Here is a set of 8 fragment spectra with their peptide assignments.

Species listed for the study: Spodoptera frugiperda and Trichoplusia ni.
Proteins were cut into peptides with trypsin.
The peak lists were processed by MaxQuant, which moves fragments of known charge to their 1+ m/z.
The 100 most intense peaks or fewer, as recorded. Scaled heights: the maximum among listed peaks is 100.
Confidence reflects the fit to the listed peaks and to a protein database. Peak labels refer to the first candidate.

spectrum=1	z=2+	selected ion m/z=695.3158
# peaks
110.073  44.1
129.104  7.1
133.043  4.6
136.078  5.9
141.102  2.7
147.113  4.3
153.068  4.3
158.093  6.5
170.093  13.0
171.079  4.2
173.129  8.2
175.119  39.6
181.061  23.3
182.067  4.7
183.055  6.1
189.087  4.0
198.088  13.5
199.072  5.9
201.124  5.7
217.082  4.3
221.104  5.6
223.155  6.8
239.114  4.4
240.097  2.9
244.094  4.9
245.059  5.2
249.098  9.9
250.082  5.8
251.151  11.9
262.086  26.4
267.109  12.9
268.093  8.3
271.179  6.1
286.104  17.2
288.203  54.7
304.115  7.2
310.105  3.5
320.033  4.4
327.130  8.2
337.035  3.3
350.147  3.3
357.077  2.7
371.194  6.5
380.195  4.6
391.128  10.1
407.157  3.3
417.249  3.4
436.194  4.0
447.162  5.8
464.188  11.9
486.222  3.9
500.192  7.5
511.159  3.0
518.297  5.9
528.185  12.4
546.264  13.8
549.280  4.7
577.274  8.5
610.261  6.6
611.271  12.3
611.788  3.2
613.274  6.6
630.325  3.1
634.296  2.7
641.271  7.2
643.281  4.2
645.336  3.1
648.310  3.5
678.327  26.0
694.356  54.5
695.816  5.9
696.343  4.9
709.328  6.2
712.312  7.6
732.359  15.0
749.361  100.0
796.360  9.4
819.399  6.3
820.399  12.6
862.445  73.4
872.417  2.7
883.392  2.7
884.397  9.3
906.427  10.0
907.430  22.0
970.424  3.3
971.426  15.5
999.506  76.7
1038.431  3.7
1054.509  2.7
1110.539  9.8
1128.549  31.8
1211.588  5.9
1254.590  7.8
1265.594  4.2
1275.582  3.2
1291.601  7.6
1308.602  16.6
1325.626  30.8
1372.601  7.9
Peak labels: 110.073 (H immonium), 133.043 (C(cam) immonium), 158.093 (y1-NH3), 175.119 (y1), 198.088 (b2-CH4SO), 223.155 (int. HL-CO), 239.114 (int. EH-CO), 245.059 (b2-NH3), 249.098 (int. EH-H2O), 251.151 (int. HL), 262.086 (b2), 267.109 (int. EH), 271.179 (y2-NH3), 288.203 (y2), 327.130 (b3-CH4SO), 380.195 (int. EHL), 391.128 (b3), 417.249 (y3), 464.188 (b4-CH4SO), 500.192 (a4), 511.159 (b4-NH3), 518.297 (y4), 528.185 (b4), 577.274 (b5-CH4SO), 613.274 (a5), 641.271 (b5), 648.310 (b6-CH4SO), 678.327 (y5), 712.312 (b6), 749.361 (y6), 862.445 (y7), 999.506 (y8), 1038.431 (b9-CH4SO), 1110.539 (y9-H2O), 1128.549 (y9), 1211.588 (y10-CH4SO), 1275.582 (y10)
Call: NM(ox)EHLAC(cam)TEIR
Match confidence: 99%
Chemical formula: C55H92N18O20S2
Backbone bonds with an ion: 10 of 10
Neutral mass: 1388.617 Da
Stretches of unproven order: none

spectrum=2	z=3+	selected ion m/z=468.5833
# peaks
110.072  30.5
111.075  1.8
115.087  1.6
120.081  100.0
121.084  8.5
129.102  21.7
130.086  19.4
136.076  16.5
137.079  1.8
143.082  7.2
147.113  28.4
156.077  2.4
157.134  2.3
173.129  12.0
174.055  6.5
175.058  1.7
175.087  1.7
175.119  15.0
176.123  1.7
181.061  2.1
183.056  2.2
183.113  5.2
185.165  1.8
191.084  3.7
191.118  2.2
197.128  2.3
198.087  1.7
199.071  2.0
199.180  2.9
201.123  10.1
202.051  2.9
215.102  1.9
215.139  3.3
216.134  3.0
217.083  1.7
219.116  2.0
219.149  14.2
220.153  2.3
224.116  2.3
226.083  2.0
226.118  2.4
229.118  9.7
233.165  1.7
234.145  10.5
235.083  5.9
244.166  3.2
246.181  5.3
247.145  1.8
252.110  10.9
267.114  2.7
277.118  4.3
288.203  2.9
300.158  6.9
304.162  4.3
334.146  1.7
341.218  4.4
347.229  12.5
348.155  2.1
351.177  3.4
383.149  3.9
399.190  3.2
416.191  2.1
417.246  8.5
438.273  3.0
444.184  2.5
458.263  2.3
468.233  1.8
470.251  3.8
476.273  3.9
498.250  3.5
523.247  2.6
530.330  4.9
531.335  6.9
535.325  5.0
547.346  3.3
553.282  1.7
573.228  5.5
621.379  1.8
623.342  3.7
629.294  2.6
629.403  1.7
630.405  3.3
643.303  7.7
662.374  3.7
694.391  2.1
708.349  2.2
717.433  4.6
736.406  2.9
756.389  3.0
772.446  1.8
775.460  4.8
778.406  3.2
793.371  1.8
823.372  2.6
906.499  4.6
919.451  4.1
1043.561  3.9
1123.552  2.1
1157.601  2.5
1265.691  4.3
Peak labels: 110.072 (H immonium), 111.075 (H immonium M+1), 120.081 (F immonium), 121.084 (F immonium M+1), 129.102 (y1-H2O), 130.086 (y1-NH3), 147.113 (y1), 173.129 (int. TV-CO), 183.113 (int. TV-H2O), 199.071 (int. DT-H2O), 201.123 (int. TV), 215.139 (y4-NH3^2), 217.083 (int. DT), 219.149 (a2), 220.153 (a2 M+1), 224.116 (int. NH-CO), 229.118 (int. LD), 246.181 (y2), 247.145 (b2), 252.110 (int. NH), 347.229 (y3), 351.177 (int. VNH), 383.149 (int. NHM), 470.251 (a4), 498.250 (b4), 547.346 (y5), 629.294 (b5), 662.374 (y6), 775.460 (y7), 906.499 (y8), 1043.561 (y9), 1157.601 (y10)
Call: FVNHMLDTVTVK
Match confidence: 99%
Chemical formula: C63H102N16O18S
Backbone bonds with an ion: 9 of 11
Neutral mass: 1402.728 Da
Stretches of unproven order: F1-V2, T8-V9

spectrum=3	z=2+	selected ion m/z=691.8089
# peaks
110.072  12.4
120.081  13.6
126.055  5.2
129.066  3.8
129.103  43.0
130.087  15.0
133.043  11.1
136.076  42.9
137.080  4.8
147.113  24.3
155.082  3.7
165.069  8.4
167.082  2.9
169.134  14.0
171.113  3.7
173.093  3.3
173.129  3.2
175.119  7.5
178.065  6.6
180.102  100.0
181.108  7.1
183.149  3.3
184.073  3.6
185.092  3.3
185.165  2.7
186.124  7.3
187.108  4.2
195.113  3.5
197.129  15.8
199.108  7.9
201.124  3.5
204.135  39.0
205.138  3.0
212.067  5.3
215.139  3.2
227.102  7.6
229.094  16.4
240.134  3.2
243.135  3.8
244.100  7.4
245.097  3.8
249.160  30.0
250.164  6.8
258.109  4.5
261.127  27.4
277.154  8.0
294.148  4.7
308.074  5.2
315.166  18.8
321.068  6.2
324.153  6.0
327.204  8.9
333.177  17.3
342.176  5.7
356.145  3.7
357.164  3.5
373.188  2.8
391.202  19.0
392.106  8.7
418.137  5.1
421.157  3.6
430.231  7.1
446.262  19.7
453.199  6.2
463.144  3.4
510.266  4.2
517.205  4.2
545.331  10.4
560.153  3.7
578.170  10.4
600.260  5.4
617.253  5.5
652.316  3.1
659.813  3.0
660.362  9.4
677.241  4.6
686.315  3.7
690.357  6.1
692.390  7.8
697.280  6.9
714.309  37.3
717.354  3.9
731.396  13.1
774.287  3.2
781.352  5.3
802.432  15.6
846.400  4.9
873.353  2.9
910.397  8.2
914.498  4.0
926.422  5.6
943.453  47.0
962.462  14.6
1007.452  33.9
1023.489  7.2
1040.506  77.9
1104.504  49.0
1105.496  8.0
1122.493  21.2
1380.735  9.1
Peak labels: 129.103 (y1-H2O), 130.087 (y1-NH3), 133.043 (C(cam) immonium), 147.113 (y1), 186.124 (y2-H2O), 187.108 (y2-NH3), 197.129 (b2-CH4SO), 204.135 (y2), 205.138 (y2 M+1), 258.109 (int. AAD), 261.127 (b2), 315.166 (y3-H2O), 333.177 (y3), 392.106 (int. C(cam)C(cam)A), 418.137 (int. C(cam)AAD), 421.157 (b3), 446.262 (y4), 463.144 (int. C(cam)C(cam)AA), 545.331 (y5), 659.813 (precursor-CH4SO^2), 660.362 (y6), 731.396 (y7), 774.287 (b7-CH4SO), 802.432 (y8), 962.462 (y9), 1122.493 (y10)
Call: LM(ox)C(cam)C(cam)AADVLEGK
Match confidence: 99%
Chemical formula: C55H95N15O20S3
Backbone bonds with an ion: 10 of 11
Neutral mass: 1381.603 Da
Stretches of unproven order: L1-M2

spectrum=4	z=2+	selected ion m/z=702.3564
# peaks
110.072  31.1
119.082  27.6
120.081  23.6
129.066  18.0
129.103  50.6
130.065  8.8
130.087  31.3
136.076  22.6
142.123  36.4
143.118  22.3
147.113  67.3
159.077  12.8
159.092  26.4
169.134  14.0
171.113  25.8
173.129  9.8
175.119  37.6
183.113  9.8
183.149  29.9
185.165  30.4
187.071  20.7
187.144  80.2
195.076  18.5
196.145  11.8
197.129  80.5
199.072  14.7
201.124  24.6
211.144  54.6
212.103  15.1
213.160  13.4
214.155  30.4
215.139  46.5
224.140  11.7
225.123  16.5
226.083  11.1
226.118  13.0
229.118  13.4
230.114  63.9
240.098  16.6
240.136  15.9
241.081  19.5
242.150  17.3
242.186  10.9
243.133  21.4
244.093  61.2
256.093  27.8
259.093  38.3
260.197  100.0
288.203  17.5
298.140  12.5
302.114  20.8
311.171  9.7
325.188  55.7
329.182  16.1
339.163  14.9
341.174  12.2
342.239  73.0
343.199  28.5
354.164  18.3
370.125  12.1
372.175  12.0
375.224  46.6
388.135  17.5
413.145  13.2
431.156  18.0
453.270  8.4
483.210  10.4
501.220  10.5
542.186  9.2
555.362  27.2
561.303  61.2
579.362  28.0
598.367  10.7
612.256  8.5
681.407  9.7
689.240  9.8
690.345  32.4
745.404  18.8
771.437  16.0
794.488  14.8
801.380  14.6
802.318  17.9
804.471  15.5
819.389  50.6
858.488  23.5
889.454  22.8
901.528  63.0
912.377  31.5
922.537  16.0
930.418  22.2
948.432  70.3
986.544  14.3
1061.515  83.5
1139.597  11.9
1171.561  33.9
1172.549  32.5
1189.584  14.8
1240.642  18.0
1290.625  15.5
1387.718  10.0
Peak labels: 129.103 (y1-H2O), 130.087 (y1-NH3), 147.113 (y1), 159.092 (W immonium), 187.144 (a2), 197.129 (b2-H2O), 215.139 (b2), 242.186 (y2-H2O), 260.197 (y2), 325.188 (b3-H2O), 343.199 (b3), 354.164 (int. LEE-H2O), 370.125 (int. EEE-H2O), 372.175 (int. LEE), 375.224 (y3), 388.135 (int. EEE), 413.145 (int. EWD-H2O), 431.156 (int. EWD), 501.220 (int. LEEE), 561.303 (y4), 690.345 (y5), 801.380 (y6-H2O), 819.389 (y6), 930.418 (y7-H2O), 948.432 (y7), 1061.515 (y8), 1171.561 (y9-H2O), 1172.549 (y9-NH3), 1189.584 (y9), 1290.625 (y10)
Call: ITQLEEEWDLK
Match confidence: 99%
Chemical formula: C63H98N14O22
Backbone bonds with an ion: 10 of 10
Neutral mass: 1402.698 Da
Stretches of unproven order: none

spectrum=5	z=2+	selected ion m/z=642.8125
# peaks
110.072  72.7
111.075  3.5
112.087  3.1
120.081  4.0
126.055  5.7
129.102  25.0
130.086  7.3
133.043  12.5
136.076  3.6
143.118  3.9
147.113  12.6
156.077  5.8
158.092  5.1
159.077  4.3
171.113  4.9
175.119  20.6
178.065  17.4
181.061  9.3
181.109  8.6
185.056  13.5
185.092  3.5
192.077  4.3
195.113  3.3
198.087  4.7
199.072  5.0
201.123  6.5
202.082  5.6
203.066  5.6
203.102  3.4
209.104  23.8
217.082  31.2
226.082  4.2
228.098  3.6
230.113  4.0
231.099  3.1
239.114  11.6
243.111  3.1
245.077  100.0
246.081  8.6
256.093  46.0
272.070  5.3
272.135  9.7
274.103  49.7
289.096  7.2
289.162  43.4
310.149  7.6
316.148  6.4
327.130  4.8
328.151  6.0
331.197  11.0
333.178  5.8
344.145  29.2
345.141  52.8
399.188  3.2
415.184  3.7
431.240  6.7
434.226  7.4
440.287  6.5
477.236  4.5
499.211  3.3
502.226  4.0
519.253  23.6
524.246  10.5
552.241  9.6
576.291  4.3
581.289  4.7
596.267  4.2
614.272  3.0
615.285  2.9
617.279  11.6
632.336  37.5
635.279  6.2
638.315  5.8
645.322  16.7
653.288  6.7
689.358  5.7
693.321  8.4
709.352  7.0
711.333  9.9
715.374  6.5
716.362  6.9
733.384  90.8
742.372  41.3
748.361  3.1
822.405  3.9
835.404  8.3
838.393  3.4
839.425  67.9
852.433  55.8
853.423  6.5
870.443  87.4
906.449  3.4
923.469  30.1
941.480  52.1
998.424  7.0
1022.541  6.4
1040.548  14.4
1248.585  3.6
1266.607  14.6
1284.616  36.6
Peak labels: 110.072 (H immonium), 111.075 (H immonium M+1), 112.087 (R-NH3 immonium), 143.118 (int. VA-CO), 158.092 (y1-NH3), 171.113 (int. VA), 175.119 (y1), 181.109 (int. AH-CO), 203.102 (int. TE-CO), 209.104 (int. AH), 217.082 (a2), 231.099 (int. TE), 239.114 (int. HT), 245.077 (b2), 246.081 (b2 M+1), 272.135 (y2-NH3), 289.162 (y2), 310.149 (int. AHT), 316.148 (a3), 327.130 (int. TEN-H2O), 344.145 (b3), 345.141 (int. TEN), 415.184 (b4), 502.226 (y4-NH3), 519.253 (y4), 524.246 (a5), 552.241 (b5), 576.291 (y10-H2O^2), 632.336 (y5), 635.279 (b6-H2O), 653.288 (b6), 715.374 (y6-H2O), 716.362 (y6-NH3), 733.384 (y6), 748.361 (b7-H2O), 852.433 (y7-H2O), 853.423 (y7-NH3), 870.443 (y7), 923.469 (y8-H2O), 941.480 (y8), 1022.541 (y9-H2O), 1040.548 (y9), 1284.616 (precursor)
Call: DEVAHTITENR
Match confidence: 99%
Chemical formula: C52H85N17O21
Backbone bonds with an ion: 8 of 10
Neutral mass: 1283.610 Da
Stretches of unproven order: D1-E2, T8-E9

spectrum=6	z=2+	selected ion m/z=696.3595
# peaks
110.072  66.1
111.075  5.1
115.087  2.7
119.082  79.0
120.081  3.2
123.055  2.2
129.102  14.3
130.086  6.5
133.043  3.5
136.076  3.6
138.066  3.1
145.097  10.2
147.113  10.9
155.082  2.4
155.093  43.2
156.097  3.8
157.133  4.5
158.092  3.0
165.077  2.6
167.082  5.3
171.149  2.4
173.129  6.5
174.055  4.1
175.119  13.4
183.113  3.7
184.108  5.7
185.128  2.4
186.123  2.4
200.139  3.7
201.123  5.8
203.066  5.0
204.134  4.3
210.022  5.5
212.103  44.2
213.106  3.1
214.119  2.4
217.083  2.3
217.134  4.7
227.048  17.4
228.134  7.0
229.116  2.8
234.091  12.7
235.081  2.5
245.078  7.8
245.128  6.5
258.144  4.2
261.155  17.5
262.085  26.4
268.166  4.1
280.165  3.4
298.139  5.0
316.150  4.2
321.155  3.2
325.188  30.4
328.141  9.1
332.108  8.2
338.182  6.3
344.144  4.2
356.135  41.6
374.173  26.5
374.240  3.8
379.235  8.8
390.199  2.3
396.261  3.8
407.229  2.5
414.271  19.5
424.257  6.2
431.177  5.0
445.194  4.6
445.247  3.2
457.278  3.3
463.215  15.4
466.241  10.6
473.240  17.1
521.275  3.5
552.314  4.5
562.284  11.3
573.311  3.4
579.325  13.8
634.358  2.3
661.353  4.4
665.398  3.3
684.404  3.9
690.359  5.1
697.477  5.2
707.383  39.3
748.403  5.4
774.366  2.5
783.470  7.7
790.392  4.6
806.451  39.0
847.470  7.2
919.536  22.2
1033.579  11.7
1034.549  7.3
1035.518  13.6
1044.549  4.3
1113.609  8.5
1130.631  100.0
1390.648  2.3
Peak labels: 133.043 (C(cam) immonium), 136.076 (Y immonium), 158.092 (y1-NH3), 175.119 (y1), 234.091 (a2), 262.085 (b2), 321.155 (y2-NH3), 325.188 (int. PNL), 338.182 (y2), 424.257 (int. PNLV), 466.241 (y3), 552.314 (int. PNLVQ), 579.325 (y4), 665.398 (int. PNLVQI), 690.359 (y5-NH3), 707.383 (y5), 806.451 (y6), 919.536 (y7), 1033.579 (y8), 1113.609 (y9-NH3), 1130.631 (y9)
Call: TC(cam)PNLVQIQYR
Match confidence: 99%
Chemical formula: C60H98N18O18S
Backbone bonds with an ion: 9 of 10
Neutral mass: 1390.704 Da
Stretches of unproven order: T1-C2

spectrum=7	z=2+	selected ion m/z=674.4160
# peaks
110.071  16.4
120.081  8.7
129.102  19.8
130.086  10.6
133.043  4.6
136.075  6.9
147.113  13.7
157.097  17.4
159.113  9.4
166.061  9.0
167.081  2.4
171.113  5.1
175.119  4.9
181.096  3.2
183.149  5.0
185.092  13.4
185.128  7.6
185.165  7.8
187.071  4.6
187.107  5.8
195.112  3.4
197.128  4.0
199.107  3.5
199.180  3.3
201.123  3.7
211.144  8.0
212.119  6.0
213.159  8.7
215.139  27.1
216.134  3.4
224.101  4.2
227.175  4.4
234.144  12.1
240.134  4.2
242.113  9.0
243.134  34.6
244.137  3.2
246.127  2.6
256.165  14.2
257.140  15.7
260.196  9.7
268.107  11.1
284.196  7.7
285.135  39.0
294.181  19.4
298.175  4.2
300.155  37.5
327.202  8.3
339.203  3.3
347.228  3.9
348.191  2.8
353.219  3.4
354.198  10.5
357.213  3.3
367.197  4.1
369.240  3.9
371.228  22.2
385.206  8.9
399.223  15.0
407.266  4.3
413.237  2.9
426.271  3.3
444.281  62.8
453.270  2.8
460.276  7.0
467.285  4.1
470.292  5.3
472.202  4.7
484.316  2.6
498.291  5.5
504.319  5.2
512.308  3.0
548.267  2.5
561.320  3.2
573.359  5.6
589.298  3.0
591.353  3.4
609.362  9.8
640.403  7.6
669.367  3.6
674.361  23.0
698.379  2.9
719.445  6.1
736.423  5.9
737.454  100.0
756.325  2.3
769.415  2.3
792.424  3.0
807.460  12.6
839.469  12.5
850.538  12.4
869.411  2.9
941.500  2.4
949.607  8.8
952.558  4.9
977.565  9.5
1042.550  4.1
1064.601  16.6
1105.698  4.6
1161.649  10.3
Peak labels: 129.102 (y1-H2O), 130.086 (y1-NH3), 147.113 (y1), 215.139 (a2), 216.134 (y2-H2O), 234.144 (y2), 243.134 (b2), 244.137 (b2 M+1), 256.165 (int. GVV), 294.181 (int. PPV), 298.175 (int. PLS), 300.155 (b3), 347.228 (y3), 371.228 (a4), 385.206 (int. EGVV), 399.223 (b4), 407.266 (int. VLPP), 426.271 (y4-H2O), 444.281 (y4), 498.291 (b5), 504.319 (int. PPVPL), 591.353 (int. PPVPLS), 609.362 (y12-NH3^2), 640.403 (y6), 719.445 (y7-H2O), 737.454 (y7), 850.538 (y8), 949.607 (y9), 1105.698 (y11)
Call: LEGVVLPPVPLSK
Match confidence: 99%
Chemical formula: C64H110N14O17
Backbone bonds with an ion: 10 of 12
Neutral mass: 1346.817 Da
Stretches of unproven order: L1-E2, P8-V9

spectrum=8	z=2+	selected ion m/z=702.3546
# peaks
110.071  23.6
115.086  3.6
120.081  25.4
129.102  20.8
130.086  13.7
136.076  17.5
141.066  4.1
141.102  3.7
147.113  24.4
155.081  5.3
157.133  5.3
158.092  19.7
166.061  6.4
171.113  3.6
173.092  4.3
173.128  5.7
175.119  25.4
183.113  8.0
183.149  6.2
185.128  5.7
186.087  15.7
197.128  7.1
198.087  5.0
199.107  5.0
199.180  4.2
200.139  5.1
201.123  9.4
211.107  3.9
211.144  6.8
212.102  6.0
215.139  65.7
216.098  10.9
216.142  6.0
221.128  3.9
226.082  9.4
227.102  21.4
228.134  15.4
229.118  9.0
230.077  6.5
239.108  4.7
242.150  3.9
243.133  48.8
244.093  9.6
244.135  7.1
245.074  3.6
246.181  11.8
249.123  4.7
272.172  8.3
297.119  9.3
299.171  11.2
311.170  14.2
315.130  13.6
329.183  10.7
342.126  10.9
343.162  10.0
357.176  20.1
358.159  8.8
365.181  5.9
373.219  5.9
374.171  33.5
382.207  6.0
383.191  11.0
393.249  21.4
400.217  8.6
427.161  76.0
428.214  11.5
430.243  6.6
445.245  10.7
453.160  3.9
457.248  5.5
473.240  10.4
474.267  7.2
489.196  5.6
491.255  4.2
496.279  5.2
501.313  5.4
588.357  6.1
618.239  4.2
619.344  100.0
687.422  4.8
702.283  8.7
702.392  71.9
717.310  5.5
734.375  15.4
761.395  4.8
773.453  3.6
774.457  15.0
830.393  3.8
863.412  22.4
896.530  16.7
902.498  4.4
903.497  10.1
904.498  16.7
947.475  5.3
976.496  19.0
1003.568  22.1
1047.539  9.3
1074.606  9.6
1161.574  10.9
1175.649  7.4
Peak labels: 120.081 (F immonium), 129.102 (y1-H2O), 130.086 (y1-NH3), 147.113 (y1), 215.139 (a2), 216.142 (a2 M+1), 243.133 (b2), 244.135 (b2 M+1), 246.181 (y2), 297.119 (int. ENA-H2O), 299.171 (int. NAL), 315.130 (int. ENA), 329.183 (a3), 342.126 (int. EDP), 357.176 (b3), 358.159 (int. LED), 374.171 (int. PEF), 393.249 (y3), 400.217 (a4), 428.214 (b4), 473.240 (int. PEFV), 489.196 (int. DPEF), 619.344 (y5), 734.375 (y6), 863.412 (y7), 976.496 (y8), 1047.539 (y9), 1161.574 (y10)
Call: IENALEDPEFVK
Match confidence: 99%
Chemical formula: C63H98N14O22
Backbone bonds with an ion: 9 of 11
Neutral mass: 1402.695 Da
Stretches of unproven order: I1-E2, P8-E9